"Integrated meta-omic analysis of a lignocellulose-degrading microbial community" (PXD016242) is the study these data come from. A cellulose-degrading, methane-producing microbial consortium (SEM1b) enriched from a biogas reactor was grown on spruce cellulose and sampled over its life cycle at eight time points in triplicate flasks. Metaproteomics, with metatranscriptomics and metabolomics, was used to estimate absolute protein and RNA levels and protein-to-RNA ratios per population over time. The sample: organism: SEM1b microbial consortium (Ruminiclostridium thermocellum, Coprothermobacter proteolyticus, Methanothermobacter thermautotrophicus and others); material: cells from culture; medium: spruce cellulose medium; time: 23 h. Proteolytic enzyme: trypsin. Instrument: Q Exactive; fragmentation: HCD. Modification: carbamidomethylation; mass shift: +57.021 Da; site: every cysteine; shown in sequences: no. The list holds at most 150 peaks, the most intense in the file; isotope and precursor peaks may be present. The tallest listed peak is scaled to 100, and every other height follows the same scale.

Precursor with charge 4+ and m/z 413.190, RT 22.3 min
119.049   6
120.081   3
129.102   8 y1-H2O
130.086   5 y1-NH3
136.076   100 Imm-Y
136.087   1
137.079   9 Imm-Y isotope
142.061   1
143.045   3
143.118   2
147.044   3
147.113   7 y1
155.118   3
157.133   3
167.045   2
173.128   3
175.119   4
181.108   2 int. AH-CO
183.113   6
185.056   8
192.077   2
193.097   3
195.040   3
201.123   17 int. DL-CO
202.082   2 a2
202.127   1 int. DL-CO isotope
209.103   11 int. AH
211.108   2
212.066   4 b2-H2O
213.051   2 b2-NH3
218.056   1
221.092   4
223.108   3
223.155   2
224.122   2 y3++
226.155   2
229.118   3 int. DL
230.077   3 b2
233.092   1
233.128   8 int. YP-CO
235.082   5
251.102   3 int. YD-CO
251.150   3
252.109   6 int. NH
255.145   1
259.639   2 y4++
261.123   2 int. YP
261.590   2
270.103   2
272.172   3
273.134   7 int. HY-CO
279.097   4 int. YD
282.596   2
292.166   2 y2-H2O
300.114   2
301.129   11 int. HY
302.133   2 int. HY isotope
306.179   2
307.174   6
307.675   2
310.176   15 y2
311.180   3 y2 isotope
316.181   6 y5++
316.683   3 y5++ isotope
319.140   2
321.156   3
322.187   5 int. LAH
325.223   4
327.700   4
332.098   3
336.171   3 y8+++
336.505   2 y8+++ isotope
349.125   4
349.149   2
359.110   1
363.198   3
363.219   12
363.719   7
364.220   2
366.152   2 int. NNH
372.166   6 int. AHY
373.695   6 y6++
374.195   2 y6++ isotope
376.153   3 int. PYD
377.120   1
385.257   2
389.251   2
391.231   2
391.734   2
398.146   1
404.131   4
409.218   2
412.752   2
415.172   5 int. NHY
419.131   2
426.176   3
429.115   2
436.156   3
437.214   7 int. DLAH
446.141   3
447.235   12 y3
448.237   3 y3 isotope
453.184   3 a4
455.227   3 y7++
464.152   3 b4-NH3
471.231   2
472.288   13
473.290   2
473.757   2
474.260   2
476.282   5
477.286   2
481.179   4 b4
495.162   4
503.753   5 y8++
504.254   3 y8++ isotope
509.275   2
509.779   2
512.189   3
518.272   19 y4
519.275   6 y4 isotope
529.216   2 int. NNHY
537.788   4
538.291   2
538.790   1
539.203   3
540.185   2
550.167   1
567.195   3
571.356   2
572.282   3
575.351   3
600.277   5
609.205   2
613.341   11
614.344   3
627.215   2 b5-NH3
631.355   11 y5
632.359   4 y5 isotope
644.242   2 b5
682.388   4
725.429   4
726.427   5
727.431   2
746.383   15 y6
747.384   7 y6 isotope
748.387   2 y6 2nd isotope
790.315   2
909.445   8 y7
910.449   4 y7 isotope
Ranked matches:
1. DNNHYPYDLAHYK [99%]
Mods: none
Monoisotopic mass: 1648.7270 Da
Share of listed intensity explained: 59%